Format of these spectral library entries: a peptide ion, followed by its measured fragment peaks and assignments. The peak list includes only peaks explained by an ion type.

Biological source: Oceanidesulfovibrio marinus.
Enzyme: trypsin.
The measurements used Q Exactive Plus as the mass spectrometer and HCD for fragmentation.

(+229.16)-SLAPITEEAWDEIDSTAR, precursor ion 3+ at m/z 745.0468
102.055 288 imm. E
159.091 803 imm. W
175.119 180 y1
203.102 69 int TE-CO
213.087 141 int TE-H2O
230.170 70 cleaved tag
231.097 261 int TE
241.081 68 int EE-H2O
245.076 67 int DE
246.156 90 y2
259.092 200 int EE
347.203 94 y3
360.139 214 int TEE
430.286 119 b2
434.235 451 y4
473.328 440 a3
501.323 999 b3
549.262 329 y5
598.376 74 b4
662.347 245 y6
683.465 82 a5
711.460 641 b5
791.389 347 y7
794.496 158 b6-H2O
812.508 250 b6
906.416 599 y8
941.550 150 b7
1070.592 156 b8
1092.495 417 y9
1141.630 244 b9
1163.530 187 y10
Probability: 99%